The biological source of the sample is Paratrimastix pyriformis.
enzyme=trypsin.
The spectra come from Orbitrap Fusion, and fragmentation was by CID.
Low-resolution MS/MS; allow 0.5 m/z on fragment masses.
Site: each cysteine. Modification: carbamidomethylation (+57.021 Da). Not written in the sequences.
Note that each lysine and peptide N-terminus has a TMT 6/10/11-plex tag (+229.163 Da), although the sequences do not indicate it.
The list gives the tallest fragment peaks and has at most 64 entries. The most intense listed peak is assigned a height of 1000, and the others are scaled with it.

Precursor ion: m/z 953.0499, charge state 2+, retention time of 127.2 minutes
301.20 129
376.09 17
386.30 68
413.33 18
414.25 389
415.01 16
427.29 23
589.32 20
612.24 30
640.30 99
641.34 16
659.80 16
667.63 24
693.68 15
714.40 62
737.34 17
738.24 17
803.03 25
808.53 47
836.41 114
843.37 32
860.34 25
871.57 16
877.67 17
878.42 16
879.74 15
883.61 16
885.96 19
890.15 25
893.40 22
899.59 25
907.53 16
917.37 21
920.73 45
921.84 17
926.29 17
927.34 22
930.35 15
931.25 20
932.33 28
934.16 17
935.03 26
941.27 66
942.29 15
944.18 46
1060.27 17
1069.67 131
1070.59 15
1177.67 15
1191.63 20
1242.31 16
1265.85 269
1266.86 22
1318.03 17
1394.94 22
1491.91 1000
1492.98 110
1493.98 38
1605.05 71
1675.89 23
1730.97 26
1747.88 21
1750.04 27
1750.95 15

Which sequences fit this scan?
AIPEPVPEEALLIER
Assignment confidence: high

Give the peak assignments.
714.40 y6; 843.37 y7; 1069.67 y9; 1265.85 y11; 1394.94 y12; 1491.91 y13; 1605.05 y14; 803.03 y14^2+; 301.20 b1; 414.25 b2; 640.30 b4; 836.41 b6; 1191.63 b9; 1730.97 b14; 386.30 a2; 612.24 a4; 808.53 a6; 944.18 p-H2O^2+; 641.34 b4 M+1; 1070.59 y9 M+1; 1266.86 y11 M+1; 1492.98 y13 M+1